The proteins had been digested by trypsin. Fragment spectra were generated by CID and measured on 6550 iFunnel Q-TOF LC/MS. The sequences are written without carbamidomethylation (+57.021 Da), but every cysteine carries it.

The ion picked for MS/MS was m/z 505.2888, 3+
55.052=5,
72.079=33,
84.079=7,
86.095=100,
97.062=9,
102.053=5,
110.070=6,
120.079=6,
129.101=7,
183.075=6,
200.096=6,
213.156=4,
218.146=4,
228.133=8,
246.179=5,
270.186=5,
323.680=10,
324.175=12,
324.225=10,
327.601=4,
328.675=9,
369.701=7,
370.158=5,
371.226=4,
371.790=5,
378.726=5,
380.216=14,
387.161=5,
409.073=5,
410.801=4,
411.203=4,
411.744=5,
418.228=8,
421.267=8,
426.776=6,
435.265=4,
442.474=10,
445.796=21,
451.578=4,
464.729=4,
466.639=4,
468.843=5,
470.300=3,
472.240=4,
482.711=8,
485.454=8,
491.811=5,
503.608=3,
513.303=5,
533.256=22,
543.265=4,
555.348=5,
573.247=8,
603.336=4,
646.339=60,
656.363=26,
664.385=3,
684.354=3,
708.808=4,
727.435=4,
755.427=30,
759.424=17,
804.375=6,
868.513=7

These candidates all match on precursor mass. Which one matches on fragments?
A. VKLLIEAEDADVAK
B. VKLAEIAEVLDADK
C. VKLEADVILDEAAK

C; VKLEADVILDEAAK. Matched b and y ions per candidate: 1 for A, 0 for B and 10 for C.

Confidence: 0.99
Identified fragments: imm. L/I (86.095), y(6) (646.339), imm. V (72.079), b(7) (755.427), b(6) (656.363), y(5) (533.256), y(7) (759.424), y(7)(2+) (380.216), b(3)-NH3 (324.225), y(4) (418.228), b(7)-NH3(2+) (369.701), b(8) (868.513), y(1)-H2O (129.101), imm. K-NH3 (84.079), a(7) (727.435), y(2) (218.146), int KLE (371.226), b(4) (470.300)